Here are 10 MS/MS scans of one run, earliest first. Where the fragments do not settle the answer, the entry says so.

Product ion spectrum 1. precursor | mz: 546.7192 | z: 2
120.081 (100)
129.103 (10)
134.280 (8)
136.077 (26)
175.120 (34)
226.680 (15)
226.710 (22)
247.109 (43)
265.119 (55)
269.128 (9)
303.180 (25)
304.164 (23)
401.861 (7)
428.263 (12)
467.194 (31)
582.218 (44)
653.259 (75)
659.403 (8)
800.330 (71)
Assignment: EYFADM[Dioxidation]ER
Confidence: fairly confident
Ion assignments: 175.120 = y1, 304.164 = y2, 467.194 = y3, 582.218 = y4, 653.259 = y5, 800.330 = y6, 265.119 = a2, 120.081 = immonium F, 136.077 = immonium Y

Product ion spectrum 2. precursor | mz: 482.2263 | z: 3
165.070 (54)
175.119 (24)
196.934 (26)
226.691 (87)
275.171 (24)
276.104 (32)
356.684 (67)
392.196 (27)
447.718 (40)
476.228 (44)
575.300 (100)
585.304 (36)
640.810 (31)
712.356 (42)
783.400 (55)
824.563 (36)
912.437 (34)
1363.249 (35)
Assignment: M[Oxidation]QGSLEAHVN[Ammonia-loss]GFR
Confidence: leaning
Ion assignments: 175.119 = y1, 476.228 = y4, 575.300 = y5, 712.356 = y6, 356.684 = y6++, 783.400 = y7, 392.196 = y7++, 912.437 = y8, 585.304 = y11++, 276.104 = b2, 447.718 = y8-H2O++, 640.810 = y12-NH3++

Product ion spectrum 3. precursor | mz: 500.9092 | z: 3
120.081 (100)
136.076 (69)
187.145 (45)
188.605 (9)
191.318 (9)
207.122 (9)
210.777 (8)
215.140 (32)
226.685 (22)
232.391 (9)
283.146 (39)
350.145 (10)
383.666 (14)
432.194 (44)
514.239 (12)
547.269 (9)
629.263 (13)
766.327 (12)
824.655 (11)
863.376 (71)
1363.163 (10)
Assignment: FYTLIPHDFGM[Dioxidation]K
Confidence: tentative
Ion assignments: 514.239 = y4, 629.263 = y5, 766.327 = y6, 383.666 = y6++, 863.376 = y7, 432.194 = y7++, 350.145 = y3-NH3, 283.146 = a2, 187.145 = TL-CO internal, 215.140 = TL internal, 120.081 = immonium F, 136.076 = immonium Y

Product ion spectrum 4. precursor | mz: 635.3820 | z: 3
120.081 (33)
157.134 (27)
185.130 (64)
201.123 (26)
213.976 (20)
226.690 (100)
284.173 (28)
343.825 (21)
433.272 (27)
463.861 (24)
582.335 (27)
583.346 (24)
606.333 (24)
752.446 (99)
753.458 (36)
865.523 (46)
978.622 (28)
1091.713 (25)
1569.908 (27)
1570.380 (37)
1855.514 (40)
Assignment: LALSAAQSALLLGIGLQHK
Confidence: fairly confident
Ion assignments: 284.173 = y2, 582.335 = y5, 752.446 = y7, 865.523 = y8, 433.272 = y8++, 978.622 = y9, 1091.713 = y10, 185.130 = b2, 157.134 = a2, 201.123 = LS internal

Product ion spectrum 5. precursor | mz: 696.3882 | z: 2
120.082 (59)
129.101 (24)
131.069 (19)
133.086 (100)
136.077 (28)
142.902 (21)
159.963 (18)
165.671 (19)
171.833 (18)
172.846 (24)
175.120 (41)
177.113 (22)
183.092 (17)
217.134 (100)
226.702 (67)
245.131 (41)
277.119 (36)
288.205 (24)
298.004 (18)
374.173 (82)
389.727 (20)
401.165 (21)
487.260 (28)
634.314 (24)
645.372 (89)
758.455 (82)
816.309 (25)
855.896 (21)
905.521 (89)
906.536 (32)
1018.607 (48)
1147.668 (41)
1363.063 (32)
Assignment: PFELFIAATNIR
Confidence: confident
Ion assignments: 175.120 = y1, 288.205 = y2, 645.372 = y6, 758.455 = y7, 905.521 = y8, 1018.607 = y9, 1147.668 = y10, 245.131 = b2, 374.173 = b3, 487.260 = b4, 634.314 = b5, 217.134 = a2, 277.119 = FE internal, 120.082 = immonium F

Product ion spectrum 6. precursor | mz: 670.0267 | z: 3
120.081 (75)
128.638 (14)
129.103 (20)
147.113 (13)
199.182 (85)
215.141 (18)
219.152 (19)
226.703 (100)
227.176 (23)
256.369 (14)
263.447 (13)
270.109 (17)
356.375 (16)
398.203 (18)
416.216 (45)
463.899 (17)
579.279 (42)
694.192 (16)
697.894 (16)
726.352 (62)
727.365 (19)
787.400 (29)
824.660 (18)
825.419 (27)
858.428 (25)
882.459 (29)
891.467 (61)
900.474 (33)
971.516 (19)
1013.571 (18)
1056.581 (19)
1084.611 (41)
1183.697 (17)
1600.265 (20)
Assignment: IISSDRDLLAVVFYGT[Dehydrated]EK
Confidence: tentative
Alternatives: IISSDRDLLAVVFYGTE[Dehydrated]K (doubtful)
Localization is not certain.
Ion assignments for the leading candidate: 147.113 = y1, 416.216 = y4, 579.279 = y5, 726.352 = y6, 825.419 = y7, 891.467 = y16++, 227.176 = b2, 787.400 = b7, 900.474 = b8, 1013.571 = b9, 1084.611 = b10, 129.103 = y1-H2O, 398.203 = y4-H2O, 882.459 = b8-H2O, 199.182 = a2, 270.109 = GT[Dehydrated]E internal, 120.081 = immonium F

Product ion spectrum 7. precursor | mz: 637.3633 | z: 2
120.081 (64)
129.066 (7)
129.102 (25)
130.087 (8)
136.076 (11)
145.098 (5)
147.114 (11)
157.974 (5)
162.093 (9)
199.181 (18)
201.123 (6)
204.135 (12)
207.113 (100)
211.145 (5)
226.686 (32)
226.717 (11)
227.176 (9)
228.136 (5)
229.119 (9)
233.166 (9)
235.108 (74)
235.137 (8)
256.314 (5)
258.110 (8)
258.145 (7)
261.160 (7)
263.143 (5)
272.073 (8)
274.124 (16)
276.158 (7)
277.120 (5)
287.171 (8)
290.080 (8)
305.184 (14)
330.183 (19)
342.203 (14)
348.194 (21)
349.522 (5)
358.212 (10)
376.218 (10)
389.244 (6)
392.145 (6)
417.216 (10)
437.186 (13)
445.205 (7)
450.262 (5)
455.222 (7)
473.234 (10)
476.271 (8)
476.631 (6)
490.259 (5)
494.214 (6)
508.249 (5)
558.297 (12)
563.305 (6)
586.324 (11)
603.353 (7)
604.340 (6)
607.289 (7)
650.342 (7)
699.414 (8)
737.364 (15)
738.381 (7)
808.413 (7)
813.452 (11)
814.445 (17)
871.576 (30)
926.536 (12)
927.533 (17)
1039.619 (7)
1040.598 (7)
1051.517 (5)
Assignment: SFLLD[Dehydrated]LLNATGK
Confidence: fairly confident
Ion assignments: 147.114 = y1, 204.135 = y2, 305.184 = y3, 376.218 = y4, 490.259 = y5, 603.353 = y6, 813.452 = y8, 926.536 = y9, 1039.619 = y10, 235.108 = b2, 348.194 = b3, 558.297 = b5, 129.102 = y1-H2O, 130.087 = y1-NH3, 287.171 = y3-H2O, 358.212 = y4-H2O, 473.234 = y5-NH3, 586.324 = y6-NH3, 699.414 = y7-NH3, 330.183 = b3-H2O, 207.113 = a2, 199.181 = LL-CO internal, 227.176 = LL internal, 228.136 = LN internal, 233.166 = FL-CO internal, 261.160 = FL internal, 120.081 = immonium F

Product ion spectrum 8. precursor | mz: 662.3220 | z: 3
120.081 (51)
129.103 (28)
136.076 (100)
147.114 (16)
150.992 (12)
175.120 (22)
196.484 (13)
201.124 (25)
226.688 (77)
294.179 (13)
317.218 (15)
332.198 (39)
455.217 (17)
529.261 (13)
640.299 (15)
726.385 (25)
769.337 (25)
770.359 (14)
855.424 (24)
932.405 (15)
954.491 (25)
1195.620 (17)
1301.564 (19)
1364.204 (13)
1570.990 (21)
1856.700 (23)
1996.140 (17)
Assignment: PELDGQEYVVEFDFLGK
Confidence: confident
Ion assignments: 147.114 = y1, 317.218 = y3, 726.385 = y6, 855.424 = y7, 954.491 = y8, 455.217 = b4, 640.299 = b6, 769.337 = b7, 932.405 = b8, 129.103 = y1-H2O, 120.081 = immonium F, 136.076 = immonium Y

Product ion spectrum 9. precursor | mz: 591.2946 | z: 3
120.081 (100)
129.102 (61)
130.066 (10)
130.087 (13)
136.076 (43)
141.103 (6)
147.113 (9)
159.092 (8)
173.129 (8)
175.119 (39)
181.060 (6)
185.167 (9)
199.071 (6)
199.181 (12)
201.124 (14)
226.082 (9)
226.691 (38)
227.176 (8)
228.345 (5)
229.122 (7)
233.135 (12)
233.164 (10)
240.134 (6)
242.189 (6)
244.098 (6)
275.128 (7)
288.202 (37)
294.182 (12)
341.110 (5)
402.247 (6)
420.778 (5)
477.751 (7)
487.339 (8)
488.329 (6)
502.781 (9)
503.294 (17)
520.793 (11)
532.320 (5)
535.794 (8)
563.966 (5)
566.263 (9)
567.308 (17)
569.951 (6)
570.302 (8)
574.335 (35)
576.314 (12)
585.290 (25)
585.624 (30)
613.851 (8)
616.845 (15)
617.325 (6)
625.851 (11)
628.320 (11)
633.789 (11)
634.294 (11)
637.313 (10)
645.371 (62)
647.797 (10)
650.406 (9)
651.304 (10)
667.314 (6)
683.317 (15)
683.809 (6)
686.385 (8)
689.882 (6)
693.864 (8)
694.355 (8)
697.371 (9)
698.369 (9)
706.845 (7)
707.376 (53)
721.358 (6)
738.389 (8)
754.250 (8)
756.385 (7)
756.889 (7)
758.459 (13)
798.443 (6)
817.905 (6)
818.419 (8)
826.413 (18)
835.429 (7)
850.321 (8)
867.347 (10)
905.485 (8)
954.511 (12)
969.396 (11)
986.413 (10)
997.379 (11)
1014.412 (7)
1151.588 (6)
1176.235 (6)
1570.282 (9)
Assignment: QDDPFELFIAATNIR with a sodium ion in place of a proton (+21.982 Da) (unlocalised)
Confidence: fairly confident
Ion assignments: 175.119 = y1, 288.202 = y2, 402.247 = y3, 503.294 = y4, 574.335 = y5, 645.371 = y6, 758.459 = y7, 707.376 = y12++, 244.098 = b2, 867.347 = b7, 1014.412 = b8, 576.314 = y10-H2O++, 698.369 = y12-H2O++, 756.385 = y13-NH3++, 226.082 = b2-H2O, 341.110 = b3-H2O, 850.321 = b7-NH3, 997.379 = b8-NH3, 585.290 = p-H2O+++, 585.624 = p-NH3+++, 120.081 = immonium F, 756.889 = y13-NH3++ iso1

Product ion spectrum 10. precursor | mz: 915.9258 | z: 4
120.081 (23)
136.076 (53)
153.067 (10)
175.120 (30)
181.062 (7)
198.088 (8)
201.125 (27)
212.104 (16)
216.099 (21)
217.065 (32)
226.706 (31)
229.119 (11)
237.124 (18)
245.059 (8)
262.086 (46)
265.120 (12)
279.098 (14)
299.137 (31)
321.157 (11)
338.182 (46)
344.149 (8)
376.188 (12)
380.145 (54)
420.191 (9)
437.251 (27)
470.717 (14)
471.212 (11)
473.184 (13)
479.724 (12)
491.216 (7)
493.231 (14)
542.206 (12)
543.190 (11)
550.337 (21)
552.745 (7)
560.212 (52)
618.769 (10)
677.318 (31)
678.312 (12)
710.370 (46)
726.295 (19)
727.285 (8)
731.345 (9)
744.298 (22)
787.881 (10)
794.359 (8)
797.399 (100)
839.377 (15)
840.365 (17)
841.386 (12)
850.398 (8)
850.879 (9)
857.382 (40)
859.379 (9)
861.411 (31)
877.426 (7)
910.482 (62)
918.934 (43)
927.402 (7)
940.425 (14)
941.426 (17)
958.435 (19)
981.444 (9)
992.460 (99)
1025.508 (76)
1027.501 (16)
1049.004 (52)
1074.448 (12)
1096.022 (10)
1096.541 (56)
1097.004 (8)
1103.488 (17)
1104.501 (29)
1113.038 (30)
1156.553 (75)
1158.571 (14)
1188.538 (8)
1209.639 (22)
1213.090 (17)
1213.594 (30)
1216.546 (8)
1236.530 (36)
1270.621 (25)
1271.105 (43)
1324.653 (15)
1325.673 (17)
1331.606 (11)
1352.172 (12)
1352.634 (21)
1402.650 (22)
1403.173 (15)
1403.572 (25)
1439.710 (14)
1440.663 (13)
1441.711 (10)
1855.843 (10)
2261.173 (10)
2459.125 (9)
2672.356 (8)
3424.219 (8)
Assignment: M[Oxidation]NPNSPSITYDISQLFDFIDDLADLSC[Carbamidomethyl]LVYR, carrying a sodium ion in place of a proton (+21.982 Da) at an undetermined site
Confidence: fairly confident
Ion assignments: 175.120 = y1, 338.182 = y2, 437.251 = y3, 550.337 = y4, 710.370 = y5, 797.399 = y6, 910.482 = y7, 1025.508 = y8, 1096.541 = y9, 1209.639 = y10, 1324.653 = y11, 731.345 = y12++, 787.881 = y13++, 861.411 = y14++, 918.934 = y15++, 992.460 = y16++, 1049.004 = y17++, 1113.038 = y18++, 1156.553 = y19++, 1213.090 = y20++, 1270.621 = y21++, 1402.650 = y23++, 262.086 = b2, 473.184 = b4, 560.212 = b5, 744.298 = b7, 857.382 = b8, 958.435 = b9, 1236.530 = b11, 321.157 = y2-NH3, 1104.501 = y18-NH3++, 198.088 = b2-CH4SO, 245.059 = b2-NH3, 542.206 = b5-H2O, 543.190 = b5-NH3, 726.295 = b7-H2O, 727.285 = b7-NH3, 839.377 = b8-H2O, 840.365 = b8-NH3, 940.425 = b9-H2O, 1103.488 = b10-H2O, 1331.606 = b12-H2O, 201.125 = SI internal, 212.104 = NP internal, 216.099 = SQ internal, 229.119 = DI internal, 237.124 = TY-CO internal, 265.120 = TY internal, 279.098 = YD internal, 299.137 = PNS internal, 376.188 = LFD internal, 380.145 = TYD internal, 493.231 = ITYD internal, 677.318 = PSITYD internal, 120.081 = immonium F, 136.076 = immonium Y, 1213.594 = y20++ iso1

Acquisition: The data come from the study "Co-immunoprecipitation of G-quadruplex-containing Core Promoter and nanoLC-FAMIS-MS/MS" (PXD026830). Sample organism: Homo sapiens. Recorded for this sample: strain: HEK293T; material: nuclear extract; extract: pull-down with biotinylated G4-containing core promoter DNA; treatment: TMPyP4; dose: 20 µM. The digestion used trypsin. Measured on Orbitrap Exploris 480 (HCD).